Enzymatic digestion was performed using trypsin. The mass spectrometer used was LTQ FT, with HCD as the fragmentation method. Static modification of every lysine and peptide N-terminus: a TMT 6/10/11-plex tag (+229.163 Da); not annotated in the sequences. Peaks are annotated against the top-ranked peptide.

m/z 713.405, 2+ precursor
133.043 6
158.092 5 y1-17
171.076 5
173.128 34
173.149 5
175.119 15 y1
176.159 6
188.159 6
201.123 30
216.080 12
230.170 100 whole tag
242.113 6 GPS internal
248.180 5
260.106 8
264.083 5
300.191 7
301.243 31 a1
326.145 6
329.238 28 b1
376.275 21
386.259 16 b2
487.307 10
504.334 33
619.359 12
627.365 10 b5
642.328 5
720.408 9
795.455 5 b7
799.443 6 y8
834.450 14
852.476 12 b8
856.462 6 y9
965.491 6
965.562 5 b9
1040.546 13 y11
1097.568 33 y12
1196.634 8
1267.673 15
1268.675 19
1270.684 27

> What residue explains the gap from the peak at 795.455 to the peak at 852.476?
The separation is 57.021, consistent with glycine (G) at residue mass 57.021.

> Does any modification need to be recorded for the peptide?
Modifications to report: none.

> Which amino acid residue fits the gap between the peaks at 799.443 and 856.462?
The spacing comes out at 57.019. That corresponds to glycine (G), residue mass 57.021.

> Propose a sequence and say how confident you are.
VGPSGPAGLTGQR - 0.99